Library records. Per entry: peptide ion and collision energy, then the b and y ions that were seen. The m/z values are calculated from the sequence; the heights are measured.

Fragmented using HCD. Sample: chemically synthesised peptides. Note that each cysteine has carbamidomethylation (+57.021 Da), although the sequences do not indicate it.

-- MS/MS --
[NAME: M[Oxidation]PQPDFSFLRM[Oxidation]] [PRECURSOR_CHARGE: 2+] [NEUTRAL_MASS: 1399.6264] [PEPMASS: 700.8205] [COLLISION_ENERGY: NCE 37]
166.05: 194 "y1"
245.10: 419 "b2"
322.15: 129 "y2"
373.15: 516 "b3"
435.24: 97 "y3"
514.75: 97 "y8^2+"
582.31: 194 "y4"
669.34: 355 "y5"
816.41: 387 "y6"
931.43: 194 "y7"
1028.49: 1000 "y8"
1156.55: 65 "y9"

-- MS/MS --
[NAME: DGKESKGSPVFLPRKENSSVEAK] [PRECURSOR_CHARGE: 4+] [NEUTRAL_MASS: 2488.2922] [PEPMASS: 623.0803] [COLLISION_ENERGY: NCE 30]
147.11: 70 "y1"
218.15: 130 "y2"
301.15: 10 "b3"
395.19: 30 "b8^2+"
430.19: 30 "b4"
443.72: 30 "b9^2+"
493.25: 40 "b10^2+"
502.28: 10 "y13^3+"
517.23: 10 "b5"
566.79: 20 "b11^2+"
567.65: 100 "y15^3+"
622.83: 320 "y11^2+"
623.33: 1000 "b12^2+"
645.32: 20 "b6"
658.37: 20 "y18^3+"
679.38: 60 "y12^2+"
687.38: 30 "y19^3+"
730.39: 40 "y20^3+"
752.91: 280 "y13^2+"
758.06: 30 "b21^3+"
773.09: 10 "y21^3+"
781.74: 10 "b22^3+"
789.37: 40 "b8"
802.44: 60 "y14^2+"
850.97: 90 "y15^2+"
894.49: 10 "y16^2+"
923.00: 30 "y17^2+"

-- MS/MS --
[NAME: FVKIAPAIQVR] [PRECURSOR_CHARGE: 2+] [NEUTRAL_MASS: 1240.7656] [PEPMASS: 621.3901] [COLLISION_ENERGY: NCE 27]
175.12: 30 "y1"
247.14: 110 "b2"
342.21: 20 "y6^2+"
375.24: 190 "b3"
402.25: 20 "y3"
488.32: 380 "b4"
498.32: 960 "y9^2+"
515.33: 20 "y4"
547.86: 80 "y10^2+"
559.36: 340 "b5"
586.37: 10 "y5"
683.42: 960 "y6"
754.46: 1000 "y7"
867.54: 680 "y8"
995.64: 230 "y9"
1067.66: 20 "b10"

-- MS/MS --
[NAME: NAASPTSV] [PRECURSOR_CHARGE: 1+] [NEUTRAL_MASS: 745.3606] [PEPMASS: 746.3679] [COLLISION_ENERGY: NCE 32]
186.09: 330 "b2"
205.12: 160 "y2"
257.12: 260 "b3"
306.17: 120 "y3"
344.16: 210 "b4"
403.22: 1000 "y4"
490.25: 230 "y5"

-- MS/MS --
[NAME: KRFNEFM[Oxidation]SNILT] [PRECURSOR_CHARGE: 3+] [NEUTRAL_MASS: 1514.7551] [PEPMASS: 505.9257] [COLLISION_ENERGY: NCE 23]
120.07: 220 "y1"
233.15: 60 "y2"
485.23: 20 "b7^2+"
585.77: 260 "b9^2+"
642.31: 1000 "b10^2+"
698.86: 340 "b11^2+"

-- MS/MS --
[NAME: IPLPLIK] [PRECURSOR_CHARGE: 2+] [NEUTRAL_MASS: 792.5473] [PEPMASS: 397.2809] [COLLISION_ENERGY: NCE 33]
147.11: 90 "y1"
211.14: 540 "b2"
235.67: 30 "y4^2+"
260.20: 190 "y2"
324.23: 220 "b3"
340.74: 270 "y6^2+"
373.28: 30 "y3"
421.28: 170 "b4"
470.33: 1000 "y4"
534.36: 70 "b5"
583.42: 170 "y5"
680.47: 360 "y6"

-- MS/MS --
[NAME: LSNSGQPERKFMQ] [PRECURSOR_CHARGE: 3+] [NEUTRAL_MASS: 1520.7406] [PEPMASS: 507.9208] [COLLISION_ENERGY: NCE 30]
147.08: 370 "y1"
201.12: 250 "b2"
278.12: 120 "y2"
315.17: 20 "b3"
402.20: 10 "b4"
425.19: 30 "y3"
468.24: 160 "y7^2+"
532.27: 10 "y8^2+"
553.28: 20 "y4"
560.78: 140 "y9^2+"
604.30: 290 "y10^2+"
661.32: 600 "y11^2+"
704.84: 1000 "y12^2+"
709.38: 50 "y5"
813.37: 20 "b8"
935.48: 350 "y7"
1063.54: 10 "y8"
1120.56: 30 "y9"
1207.59: 10 "y10"

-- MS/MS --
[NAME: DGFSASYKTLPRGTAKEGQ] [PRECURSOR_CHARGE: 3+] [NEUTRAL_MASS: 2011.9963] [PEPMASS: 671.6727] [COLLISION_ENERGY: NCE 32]
147.08: 239 "y1"
173.06: 104 "b2"
204.10: 134 "y2"
320.12: 299 "b3"
333.14: 45 "y3"
407.16: 119 "b4"
461.24: 45 "y4"
472.25: 90 "y9^2+"
528.79: 75 "y10^2+"
579.32: 224 "y11^2+"
633.32: 358 "y6"
643.36: 388 "y12^2+"
690.34: 30 "y7"
724.90: 358 "y13^2+"
768.41: 836 "y14^2+"
803.93: 597 "y15^2+"
840.94: 75 "b16^2+"
847.45: 1000 "y16^2+"
905.46: 75 "b17^2+"
920.98: 60 "y17^2+"
933.97: 90 "b18^2+"
943.50: 343 "y9"
1056.58: 75 "y10"
1157.63: 224 "y11"
1285.72: 45 "y12"

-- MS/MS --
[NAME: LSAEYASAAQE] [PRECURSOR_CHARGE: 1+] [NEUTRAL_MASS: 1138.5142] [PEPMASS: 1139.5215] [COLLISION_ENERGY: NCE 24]
276.12: 130 "y2"
347.16: 80 "y3"
401.20: 60 "b4"
418.19: 40 "y4"
505.23: 380 "y5"
564.27: 140 "b5"
576.26: 330 "y6"
635.30: 480 "b6"
722.34: 340 "b7"
739.33: 310 "y7"
793.37: 870 "b8"
864.41: 1000 "b9"
868.37: 70 "y8"
939.41: 60 "y9"
992.47: 850 "b10"
1026.44: 50 "y10"

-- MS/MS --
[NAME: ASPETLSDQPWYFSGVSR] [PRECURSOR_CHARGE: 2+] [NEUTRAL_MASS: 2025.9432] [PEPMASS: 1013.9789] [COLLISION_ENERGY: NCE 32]
159.08: 20 "b2"
175.12: 60 "y1"
262.15: 100 "y2"
361.22: 20 "y3"
385.17: 40 "b4"
418.24: 90 "y4"
486.22: 50 "b5"
505.27: 190 "y5"
549.77: 10 "y9^2+"
599.30: 50 "b6"
652.34: 260 "y6"
686.34: 10 "b7"
801.36: 10 "b8"
815.40: 180 "y7"
929.42: 20 "b9"
934.94: 50 "y16^2+"
1001.48: 80 "y8"
1098.54: 1000 "y9"
1226.60: 340 "y10"
1341.62: 210 "y11"
1428.65: 490 "y12"
1541.74: 140 "y13"
1642.79: 100 "y14"
1771.83: 20 "y15"

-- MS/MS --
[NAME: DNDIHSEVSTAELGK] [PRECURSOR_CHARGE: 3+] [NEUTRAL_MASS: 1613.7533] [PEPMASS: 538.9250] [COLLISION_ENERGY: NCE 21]
147.11: 30 "y1"
159.11: 10 "y3^2+"
204.13: 50 "y2"
230.08: 290 "b2"
259.15: 30 "y5^2+"
309.68: 190 "y6^2+"
317.22: 70 "y3"
345.10: 110 "b3"
353.19: 290 "y7^2+"
402.73: 110 "y8^2+"
406.16: 170 "b7^2+"
446.26: 200 "y4"
455.70: 190 "b8^2+"
499.21: 210 "b9^2+"
510.76: 30 "y10^2+"
517.30: 430 "y5"
549.74: 20 "b10^2+"
579.29: 140 "y11^2+"
585.26: 20 "b11^2+"
595.25: 30 "b5"
618.35: 570 "y6"
635.84: 270 "y12^2+"
693.35: 1000 "y13^2+"
705.38: 940 "y7"
750.37: 90 "y14^2+"
804.45: 130 "y8"
811.32: 380 "b7"
910.39: 230 "b8"
997.42: 60 "b9"
1020.52: 20 "y10"

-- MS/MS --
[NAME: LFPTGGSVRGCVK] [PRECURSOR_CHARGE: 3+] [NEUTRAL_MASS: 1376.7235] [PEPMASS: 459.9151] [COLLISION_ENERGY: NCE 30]
147.11: 70 "y1"
246.18: 10 "y2"
261.16: 90 "b2"
431.73: 20 "y8^2+"
460.24: 310 "y9^2+"
463.23: 20 "y4"
510.77: 590 "y10^2+"
559.29: 1000 "y11^2+"
619.33: 10 "y5"
632.83: 30 "y12^2+"
718.40: 10 "y6"
805.43: 10 "y7"
862.46: 20 "y8"
919.48: 200 "y9"
1020.53: 160 "y10"